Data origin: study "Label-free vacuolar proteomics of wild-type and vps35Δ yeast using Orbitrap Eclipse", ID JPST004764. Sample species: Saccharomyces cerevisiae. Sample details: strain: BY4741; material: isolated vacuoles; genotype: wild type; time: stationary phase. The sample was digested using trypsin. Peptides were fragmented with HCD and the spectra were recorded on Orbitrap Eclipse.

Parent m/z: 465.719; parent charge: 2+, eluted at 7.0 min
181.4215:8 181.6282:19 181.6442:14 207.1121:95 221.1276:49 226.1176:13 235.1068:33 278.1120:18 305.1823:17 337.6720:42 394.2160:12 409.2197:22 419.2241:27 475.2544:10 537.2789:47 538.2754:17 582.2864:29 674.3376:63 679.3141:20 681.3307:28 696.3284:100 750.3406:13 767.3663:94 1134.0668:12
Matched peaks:
305.1823,y3 +SAK
419.2241,y4 +N
582.2864,y5 +Y
696.3284,y6 +N
767.3663,y7 +A
235.1068,b2 +YA
750.3406,y7-NH3
207.1121,a2
278.1120,NY internal
Plausible peptides:
1. YANYNSAK (99%)
Mods: none; Chemical formula: C41H59N11O14; Matched intensity: 53%; Cleavage: one end was not made by the enzyme; Order taken from the database: S6-K8